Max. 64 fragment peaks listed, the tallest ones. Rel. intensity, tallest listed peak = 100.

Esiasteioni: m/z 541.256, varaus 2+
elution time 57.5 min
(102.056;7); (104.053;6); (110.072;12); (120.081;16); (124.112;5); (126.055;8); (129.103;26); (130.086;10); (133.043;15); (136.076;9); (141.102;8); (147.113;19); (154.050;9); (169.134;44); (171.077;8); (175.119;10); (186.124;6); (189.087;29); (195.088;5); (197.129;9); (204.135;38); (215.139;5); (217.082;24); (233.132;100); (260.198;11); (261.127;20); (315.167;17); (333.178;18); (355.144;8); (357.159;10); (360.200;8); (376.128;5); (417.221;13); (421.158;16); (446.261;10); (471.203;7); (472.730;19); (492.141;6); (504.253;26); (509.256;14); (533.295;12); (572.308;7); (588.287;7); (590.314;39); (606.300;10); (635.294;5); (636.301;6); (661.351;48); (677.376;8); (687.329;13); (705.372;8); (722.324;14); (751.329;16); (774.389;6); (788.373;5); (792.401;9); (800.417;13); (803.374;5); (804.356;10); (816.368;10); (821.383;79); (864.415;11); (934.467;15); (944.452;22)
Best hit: M[Oxidation]LC[Carbamidomethyl]AGSLEGK
Estimated probability: 99%
Mods: oxidation on M1 and carbamidomethylation on C3
Intensity explained: 55%
Bond coverage: 9 of 9
Residues whose order the peaks leave open: none
Matched peaks:
(102.056;7) = Imm-E; (104.053;6) = Imm-M; (110.072;12) = unassigned; (120.081;16) = unassigned; (124.112;5) = unassigned; (126.055;8) = unassigned; (129.103;26) = y1-H2O; (130.086;10) = y1-NH3; (133.043;15) = Imm-C(cam); (136.076;9) = unassigned; (141.102;8) = unassigned; (147.113;19) = y1; (154.050;9) = unassigned; (169.134;44) = unassigned; (171.077;8) = unassigned; (175.119;10) = unassigned; (186.124;6) = y2-H2O; (189.087;29) = unassigned; (195.088;5) = unassigned; (197.129;9) = b2-CH4SO; (204.135;38) = y2; (215.139;5) = unassigned; (217.082;24) = unassigned; (233.132;100) = a2; (260.198;11) = unassigned; (261.127;20) = b2; (315.167;17) = y3-H2O; (333.178;18) = y3; (355.144;8) = unassigned; (357.159;10) = b3-CH4SO; (360.200;8) = unassigned; (376.128;5) = int. C[Carbamidomethyl]AGS; (417.221;13) = unassigned; (421.158;16) = b3; (446.261;10) = y4; (471.203;7) = unassigned; (472.730;19) = unassigned; (492.141;6) = unassigned; (504.253;26) = unassigned; (509.256;14) = prec-CH4SO^2; (533.295;12) = y5; (572.308;7) = y6-H2O; (588.287;7) = unassigned; (590.314;39) = y6; (606.300;10) = unassigned; (635.294;5) = unassigned; (636.301;6) = unassigned; (661.351;48) = y7; (677.376;8) = unassigned; (687.329;13) = unassigned; (705.372;8) = unassigned; (722.324;14) = unassigned; (751.329;16) = unassigned; (774.389;6) = unassigned; (788.373;5) = unassigned; (792.401;9) = unassigned; (800.417;13) = unassigned; (803.374;5) = y8-H2O; (804.356;10) = y8-NH3; (816.368;10) = unassigned; (821.383;79) = y8; (864.415;11) = unassigned; (934.467;15) = y9; (944.452;22) = unassigned

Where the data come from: The sample under study is from Homo sapiens. Experimental condition: material: stimulated saliva; extract: LysC and trypsin digest; method: nano-LC C18 reversed phase, Q Exactive HF, top12 DDA HCD. Protein digestion was performed with trypsin. The fragments were produced by HCD.